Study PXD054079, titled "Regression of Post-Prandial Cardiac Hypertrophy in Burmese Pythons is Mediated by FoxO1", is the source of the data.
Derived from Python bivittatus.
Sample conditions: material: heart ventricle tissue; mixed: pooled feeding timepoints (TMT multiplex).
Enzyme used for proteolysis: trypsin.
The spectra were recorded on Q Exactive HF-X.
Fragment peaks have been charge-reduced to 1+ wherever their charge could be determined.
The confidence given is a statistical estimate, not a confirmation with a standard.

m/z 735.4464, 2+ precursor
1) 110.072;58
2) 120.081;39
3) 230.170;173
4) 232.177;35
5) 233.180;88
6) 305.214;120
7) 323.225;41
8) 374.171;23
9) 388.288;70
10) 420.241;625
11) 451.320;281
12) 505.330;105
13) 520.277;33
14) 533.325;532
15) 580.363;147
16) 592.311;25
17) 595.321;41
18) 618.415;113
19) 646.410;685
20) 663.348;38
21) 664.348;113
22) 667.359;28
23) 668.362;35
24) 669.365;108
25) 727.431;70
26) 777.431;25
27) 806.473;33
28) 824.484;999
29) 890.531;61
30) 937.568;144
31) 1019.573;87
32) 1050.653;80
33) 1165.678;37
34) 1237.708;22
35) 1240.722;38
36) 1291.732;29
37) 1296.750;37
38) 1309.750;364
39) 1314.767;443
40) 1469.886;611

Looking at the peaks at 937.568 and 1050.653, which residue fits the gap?
The residue mass of leucine or isoleucine (L/I) is 113.084, which matches the gap of 113.085.

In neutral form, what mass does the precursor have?
Neutral mass: 1468.878 Da; formula: (m/z − 1.00728) × 2.

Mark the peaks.
451.32 → y1 +K(+304.21)
580.36 → y2 +E
727.43 → y3 +F
824.48 → y4 +P
937.57 → y5 +L
1050.65 → y6 +I
420.24 → b1 +(+304.21)-D
533.33 → b2 +I
646.41 → b3 +L
890.53 → b5 +PF
1019.57 → b6 +E
806.47 → y4-H2O
505.33 → a2
618.42 → a3
1469.89 → p
374.17 → int. PFE
120.08 → immonium F
305.21 → whole tag

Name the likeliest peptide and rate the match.
(+304.21)-DILPFEK(+304.21) (firm)

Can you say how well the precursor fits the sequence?
Theory gives m/z 735.4466; the error is then -0.3 ppm.

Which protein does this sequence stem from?
SAFB-like transcription modulator isoform X2 (SLTM, A0A9F2NAY0), residues 372 to 378.